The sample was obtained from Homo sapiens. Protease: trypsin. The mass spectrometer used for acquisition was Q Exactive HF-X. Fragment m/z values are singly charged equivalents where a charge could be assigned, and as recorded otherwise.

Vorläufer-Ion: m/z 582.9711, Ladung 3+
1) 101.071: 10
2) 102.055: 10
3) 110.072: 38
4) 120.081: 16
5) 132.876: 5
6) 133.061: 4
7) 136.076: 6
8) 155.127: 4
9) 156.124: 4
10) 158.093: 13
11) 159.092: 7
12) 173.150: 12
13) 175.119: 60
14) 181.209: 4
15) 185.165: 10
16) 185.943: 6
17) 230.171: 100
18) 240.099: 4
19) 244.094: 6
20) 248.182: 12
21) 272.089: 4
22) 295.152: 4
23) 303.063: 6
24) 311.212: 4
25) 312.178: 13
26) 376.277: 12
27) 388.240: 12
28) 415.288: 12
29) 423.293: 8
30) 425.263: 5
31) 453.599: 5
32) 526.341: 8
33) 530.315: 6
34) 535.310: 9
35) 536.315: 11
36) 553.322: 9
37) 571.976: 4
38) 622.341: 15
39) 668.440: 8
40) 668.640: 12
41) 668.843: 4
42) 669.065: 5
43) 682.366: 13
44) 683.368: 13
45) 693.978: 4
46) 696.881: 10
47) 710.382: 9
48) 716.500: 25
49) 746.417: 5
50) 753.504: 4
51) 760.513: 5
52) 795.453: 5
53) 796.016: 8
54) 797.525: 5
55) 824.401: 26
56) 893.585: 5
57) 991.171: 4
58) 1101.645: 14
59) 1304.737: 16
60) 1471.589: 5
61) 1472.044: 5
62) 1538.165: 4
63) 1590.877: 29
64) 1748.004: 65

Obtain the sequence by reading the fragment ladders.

Precursor: m/z 582.9711; charge: 3+; neutral mass: 1745.891 Da.

The y series goes from the C-terminus, and its starting value is water plus a proton (19.018):
y1 175.119: +156.101 = R
y2 312.178: +137.059 = H
y3 425.263: +113.085 = L/I
y4 553.322: +128.059 = Q
y5 682.366: +129.044 = E
y6 795.453: +113.087 = L/I
Difference between MH+ and the last y ion: 951.45 = a stretch of undetermined residues

b ladder (N-terminus first), start = proton (1.007):
b2 388.240: +387.233 = possibly A + S, or G + T, after taking off the terminal +229.16 (order not shown)
b3 535.310: +147.070 = F
b4 622.341: +87.031 = S
b6 824.401: +202.060 = possibly A + M, or D + S (order not shown)

The complement of y 795.453 lies 128.05 from b 824.401: Q

Result: (387.233 Da)FS(202.060 Da)QLEQLHR, incomplete where a mass is shown. Read L as L or I.

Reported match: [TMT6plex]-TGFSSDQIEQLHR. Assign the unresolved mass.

[TMT6plex]-TG weighs 387.232, for the gap of 387.233.
SD weighs 202.059, for the gap of 202.060.
Total: 1745.890 Da calculated, 1745.891 Da from the precursor.

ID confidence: confident, 99%
Peak identities: 175.119 is y1 +R; 312.178 is y2 +H; 425.263 is y3 +L; 553.322 is y4 +Q; 682.366 is y5 +E; 795.453 is y6 +I; 388.240 is b2 +[TMT6plex]-TG; 535.310 is b3 +F; 622.341 is b4 +S; 824.401 is b6 +SD; 158.093 is y1-NH3; 295.152 is y2-NH3; 101.071 is immonium Q; 102.055 is immonium E; 110.072 is immonium H; 120.081 is immonium F; 230.171 is intact tag